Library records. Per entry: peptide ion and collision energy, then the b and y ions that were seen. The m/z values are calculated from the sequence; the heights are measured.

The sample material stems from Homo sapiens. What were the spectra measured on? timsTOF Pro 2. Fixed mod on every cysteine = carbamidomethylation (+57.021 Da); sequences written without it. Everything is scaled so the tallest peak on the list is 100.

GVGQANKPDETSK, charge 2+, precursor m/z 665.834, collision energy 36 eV
335.193	71	y_3+
342.177	57	b_4+
464.235	57	y_4+
527.257	49	b_6+
655.352	39	b_7+
676.315	100	y_6+
804.410	91	y_7+
867.432	45	b_9+
918.453	37	y_8+
989.490	35	y_9+
996.474	54	b_10+
1174.570	29	y_11+
1184.554	53	b_12+

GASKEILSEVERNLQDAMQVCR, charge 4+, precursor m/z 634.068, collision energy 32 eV
335.150	49	y_2+
393.721	56	b_8++
434.218	53	y_3+
473.235	55	b_5+
504.223	58	y_8++
507.777	7	b_10++
562.277	54	y_4+
586.320	28	b_6+
650.349	54	b_12++
693.317	36	y_5+
695.838	61	y_11++
699.404	8	b_7+
707.370	52	b_13++
760.359	51	y_12++
763.912	66	b_14++
764.354	49	y_6+
786.436	37	b_8+
809.893	80	y_13++
827.942	100	b_15++
874.414	46	y_14++
879.381	48	y_7+
885.455	88	b_16++
915.478	71	b_9+
917.930	58	y_15++
920.974	44	b_17++
1007.440	32	y_8+
1014.547	20	b_10+
1120.524	42	y_9+

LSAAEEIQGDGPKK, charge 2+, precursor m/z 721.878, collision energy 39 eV
343.198	58	b_4+
429.282	54	y_4+
472.240	59	b_5+
601.283	35	b_6+
601.330	57	y_6+
714.367	58	b_7+
729.389	52	y_7+
842.473	32	y_8+
971.516	47	y_9+
1100.558	100	y_10+
1171.595	14	y_11+
1242.632	39	y_12+
1329.664	6	y_13+

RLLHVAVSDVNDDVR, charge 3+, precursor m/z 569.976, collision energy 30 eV
260.671	54	b_4++
274.187	21	y_2+
310.206	58	b_5++
345.724	59	b_6++
383.277	40	b_3+
389.214	32	y_3+
395.258	55	b_7++
438.774	40	b_8++
496.288	54	b_9++
504.241	31	y_4+
520.335	100	b_4+
545.822	45	b_10++
618.284	71	y_5+
619.404	33	b_5+
690.441	37	b_6+
717.353	31	y_6+
717.870	43	b_13++
789.509	38	b_7+
832.380	20	y_7+
876.541	4	b_8+
919.412	84	y_8+
991.568	27	b_9+
1018.480	47	y_9+
1089.517	55	y_10+
1090.637	18	b_10+
1188.585	16	y_11+

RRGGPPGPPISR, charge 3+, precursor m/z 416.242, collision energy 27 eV
339.693	73	b_7++
472.288	100	y_4+
493.288	71	b_10++
524.305	36	b_5+
569.341	73	y_5+
621.358	53	b_6+
626.362	98	y_6+
678.379	30	b_7+
723.415	72	y_7+
820.468	41	y_8+
934.510	46	y_10+

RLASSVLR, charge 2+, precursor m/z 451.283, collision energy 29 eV
270.192	36	b_2+
288.203	41	y_2+
341.230	39	b_3+
387.271	27	y_3+
428.262	37	b_4+
474.303	25	y_4+
515.294	21	b_5+
561.336	30	y_5+
614.362	59	b_6+
632.373	100	y_6+
727.446	43	b_7+
745.457	86	y_7+

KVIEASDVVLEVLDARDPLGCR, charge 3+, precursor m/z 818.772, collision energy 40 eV
341.255	60	b_3+
470.297	49	b_4+
471.269	48	b_9++
472.740	59	y_8++
541.334	32	b_5+
602.308	22	y_5+
628.366	51	b_6+
743.393	58	b_7+
757.393	47	y_13++
856.462	72	y_15++
913.975	39	y_16++
927.004	33	b_17++
957.491	76	y_17++
993.010	50	y_18++
1054.614	33	b_10+
1057.531	100	y_19++
1114.073	56	y_20++
1163.607	48	y_21++